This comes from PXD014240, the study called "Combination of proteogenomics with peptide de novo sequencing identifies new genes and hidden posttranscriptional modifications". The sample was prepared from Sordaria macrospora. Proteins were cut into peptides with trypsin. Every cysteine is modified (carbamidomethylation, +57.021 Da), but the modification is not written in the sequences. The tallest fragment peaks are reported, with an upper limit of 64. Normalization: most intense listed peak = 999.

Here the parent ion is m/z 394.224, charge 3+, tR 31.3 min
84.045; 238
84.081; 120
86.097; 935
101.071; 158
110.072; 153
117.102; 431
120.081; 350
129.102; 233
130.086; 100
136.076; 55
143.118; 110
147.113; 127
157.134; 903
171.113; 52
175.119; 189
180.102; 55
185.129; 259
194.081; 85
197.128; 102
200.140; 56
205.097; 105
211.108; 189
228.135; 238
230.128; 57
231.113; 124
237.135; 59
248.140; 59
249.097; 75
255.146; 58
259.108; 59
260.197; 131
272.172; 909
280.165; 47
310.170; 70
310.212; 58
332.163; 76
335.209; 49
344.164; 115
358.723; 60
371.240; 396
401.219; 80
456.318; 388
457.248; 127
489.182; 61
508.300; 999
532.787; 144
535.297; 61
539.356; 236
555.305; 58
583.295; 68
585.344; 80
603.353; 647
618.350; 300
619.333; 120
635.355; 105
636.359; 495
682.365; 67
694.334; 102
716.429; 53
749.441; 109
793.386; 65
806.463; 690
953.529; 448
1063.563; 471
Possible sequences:
1. VQFGLQHVPR	0.99
Intensity explained: 54%
Cleavages seen: 8 of 9
Taxon: Sordaria macrospora
Observed mass: 1179.650 Da
Residues the ladder does not order: V1-Q2
Marked peaks:
84.045; 238 imm. Q-NH3
84.081; 120 n/a
86.097; 935 imm. L/I
101.071; 158 imm. Q
110.072; 153 imm. H
117.102; 431 n/a
120.081; 350 imm. F
129.102; 233 n/a
130.086; 100 n/a
136.076; 55 n/a
143.118; 110 GL-CO internal
147.113; 127 n/a
157.134; 903 n/a
171.113; 52 GL internal
175.119; 189 y1
180.102; 55 n/a
185.129; 259 n/a
194.081; 85 n/a
197.128; 102 VP internal
200.140; 56 a2
205.097; 105 FG internal
211.108; 189 b2-NH3
228.135; 238 b2
230.128; 57 n/a
231.113; 124 n/a
237.135; 59 HV internal
248.140; 59 n/a
249.097; 75 n/a
255.146; 58 y2-NH3
259.108; 59 n/a
260.197; 131 n/a
272.172; 909 y2
280.165; 47 n/a
310.170; 70 y5-NH3²⁺
310.212; 58 n/a
332.163; 76 n/a
335.209; 49 n/a
344.164; 115 n/a
358.723; 60 n/a
371.240; 396 y3
401.219; 80 n/a
456.318; 388 n/a
457.248; 127 n/a
489.182; 61 n/a
508.300; 999 y4
532.787; 144 y9-NH3²⁺
535.297; 61 n/a
539.356; 236 n/a
555.305; 58 n/a
583.295; 68 n/a
585.344; 80 n/a
603.353; 647 n/a
618.350; 300 n/a
619.333; 120 y5-NH3
635.355; 105 n/a
636.359; 495 y5
682.365; 67 n/a
694.334; 102 n/a
716.429; 53 n/a
749.441; 109 y6
793.386; 65 n/a
806.463; 690 y7
953.529; 448 y8
1063.563; 471 n/a